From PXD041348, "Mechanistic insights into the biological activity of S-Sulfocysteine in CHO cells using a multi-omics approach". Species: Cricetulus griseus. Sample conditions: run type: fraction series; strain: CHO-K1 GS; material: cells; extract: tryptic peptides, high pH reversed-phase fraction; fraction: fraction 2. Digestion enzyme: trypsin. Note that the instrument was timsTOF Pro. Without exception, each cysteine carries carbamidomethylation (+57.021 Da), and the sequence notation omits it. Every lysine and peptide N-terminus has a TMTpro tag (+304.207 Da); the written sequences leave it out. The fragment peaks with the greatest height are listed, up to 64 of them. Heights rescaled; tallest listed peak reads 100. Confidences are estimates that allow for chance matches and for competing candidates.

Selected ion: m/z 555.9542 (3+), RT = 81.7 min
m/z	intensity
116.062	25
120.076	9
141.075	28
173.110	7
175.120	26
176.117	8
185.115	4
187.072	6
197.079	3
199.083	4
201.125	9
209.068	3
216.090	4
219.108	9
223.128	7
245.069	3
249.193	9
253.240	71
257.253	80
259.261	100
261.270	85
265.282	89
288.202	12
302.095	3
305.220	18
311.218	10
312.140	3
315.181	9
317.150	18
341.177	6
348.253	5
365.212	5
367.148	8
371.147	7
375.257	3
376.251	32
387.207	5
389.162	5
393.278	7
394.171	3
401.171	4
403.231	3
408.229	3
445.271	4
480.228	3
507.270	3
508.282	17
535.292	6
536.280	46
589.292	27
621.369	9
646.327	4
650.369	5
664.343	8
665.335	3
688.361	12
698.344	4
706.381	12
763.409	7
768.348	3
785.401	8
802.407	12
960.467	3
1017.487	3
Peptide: ACIGGTNVGEDIR 99%
Mass error: -4.1 ppm; Share of listed intensity explained: 24%; Backbone bonds with an ion: 11 of 12; Peptide ends: one end was not made by the enzyme
Matched peaks: 175.120 y1+, 288.202 y2+, 302.095 internal GED, 348.253 a1+, 376.251 b1+, 403.231 y3+, 508.282 a2+, 536.280 b2+, 589.292 y5+, 621.369 a3+, 688.361 y6+, 706.381 b4+, 763.409 b5+, 802.407 y7+, 960.467 y9+, 1017.487 y10+